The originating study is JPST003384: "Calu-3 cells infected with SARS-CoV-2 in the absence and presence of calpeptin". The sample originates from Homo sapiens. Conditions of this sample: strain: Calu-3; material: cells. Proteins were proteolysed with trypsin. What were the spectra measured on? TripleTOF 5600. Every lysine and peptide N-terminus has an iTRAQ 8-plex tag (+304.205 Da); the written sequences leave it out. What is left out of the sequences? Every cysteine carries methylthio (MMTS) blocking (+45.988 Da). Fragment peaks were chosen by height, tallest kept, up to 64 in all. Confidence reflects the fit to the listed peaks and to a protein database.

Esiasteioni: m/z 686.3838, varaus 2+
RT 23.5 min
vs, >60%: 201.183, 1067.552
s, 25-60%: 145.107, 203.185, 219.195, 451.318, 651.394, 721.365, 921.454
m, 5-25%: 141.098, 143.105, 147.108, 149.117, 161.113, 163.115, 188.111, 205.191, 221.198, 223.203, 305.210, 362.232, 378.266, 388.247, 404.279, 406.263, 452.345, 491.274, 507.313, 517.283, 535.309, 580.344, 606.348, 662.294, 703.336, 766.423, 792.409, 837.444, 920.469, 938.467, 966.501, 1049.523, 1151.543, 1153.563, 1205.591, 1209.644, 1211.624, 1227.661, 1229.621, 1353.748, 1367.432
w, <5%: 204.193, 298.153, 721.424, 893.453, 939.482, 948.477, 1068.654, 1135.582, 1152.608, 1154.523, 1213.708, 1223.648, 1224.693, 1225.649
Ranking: {"TEADAEK": 0.99}
Calculated mass: 1370.7503 Da
Precursor error: +2.0 ppm
Bonds covered: 6 of 6
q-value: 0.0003
Interpreted peaks: 378.266 is a1, 406.263 is b1, 451.318 is y1, 507.313 is a2, 517.283 is b2-H2O, 535.309 is b2, 606.348 is b3, 651.394 is y3, 721.365 is b4, 766.423 is y4, 792.409 is b5, 893.453 is a6, 921.454 is b6, 948.477 is y6-H2O, 966.501 is y6